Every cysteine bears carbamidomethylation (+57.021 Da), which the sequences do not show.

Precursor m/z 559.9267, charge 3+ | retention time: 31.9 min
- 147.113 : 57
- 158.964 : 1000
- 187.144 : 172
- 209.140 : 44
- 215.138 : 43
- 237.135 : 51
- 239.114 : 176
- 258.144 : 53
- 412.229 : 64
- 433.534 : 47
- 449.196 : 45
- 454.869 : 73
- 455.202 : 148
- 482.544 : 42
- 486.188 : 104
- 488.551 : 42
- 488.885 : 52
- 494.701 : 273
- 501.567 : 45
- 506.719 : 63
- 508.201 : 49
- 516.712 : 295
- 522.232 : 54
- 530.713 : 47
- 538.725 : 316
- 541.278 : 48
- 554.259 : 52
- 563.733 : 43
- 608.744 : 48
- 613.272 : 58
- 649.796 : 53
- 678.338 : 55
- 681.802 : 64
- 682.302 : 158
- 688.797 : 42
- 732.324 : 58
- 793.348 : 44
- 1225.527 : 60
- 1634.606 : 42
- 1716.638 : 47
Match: LTTHVDAM[+15.9949]DHEHQK
How sure: 99%
Formula: C69H108N22O25S
Precursor error: +0.4 ppm
Cleavages seen: 10 of 13
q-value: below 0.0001
Matched peaks:
- 147.113 : 57 <y1>
- 158.964 : 1000 <n/a>
- 187.144 : 172 <a2>
- 209.140 : 44 <n/a>
- 215.138 : 43 <b2>
- 237.135 : 51 <n/a>
- 239.114 : 176 <n/a>
- 258.144 : 53 <y2-NH3>
- 412.229 : 64 <y3>
- 433.534 : 47 <n/a>
- 449.196 : 45 <n/a>
- 454.869 : 73 <y11^3>
- 455.202 : 148 <n/a>
- 482.544 : 42 <n/a>
- 486.188 : 104 <n/a>
- 488.551 : 42 <y12^3>
- 488.885 : 52 <y12^3 13C>
- 494.701 : 273 <n/a>
- 501.567 : 45 <n/a>
- 506.719 : 63 <n/a>
- 508.201 : 49 <n/a>
- 516.712 : 295 <n/a>
- 522.232 : 54 <y13^3>
- 530.713 : 47 <n/a>
- 538.725 : 316 <n/a>
- 541.278 : 48 <y4>
- 554.259 : 52 <precursor-NH3^3>
- 563.733 : 43 <y9^2>
- 608.744 : 48 <n/a>
- 613.272 : 58 <y10^2>
- 649.796 : 53 <y11-CH4SO^2>
- 678.338 : 55 <y5>
- 681.802 : 64 <y11^2>
- 682.302 : 158 <n/a>
- 688.797 : 42 <n/a>
- 732.324 : 58 <y12^2>
- 793.348 : 44 <y6>
- 1225.527 : 60 <y10>
- 1634.606 : 42 <n/a>
- 1716.638 : 47 <n/a>

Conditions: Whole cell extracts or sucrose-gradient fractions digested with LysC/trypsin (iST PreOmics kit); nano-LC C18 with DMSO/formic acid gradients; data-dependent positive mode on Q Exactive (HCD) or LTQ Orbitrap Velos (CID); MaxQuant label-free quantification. Recorded for this sample: organism: Bdellovibrio bacteriovorus; material: cells; extract: whole cell extract; method: Q Exactive, HCD, 120 min gradient. Proteins were cut into peptides with trypsin. How were the ions fragmented? By HCD.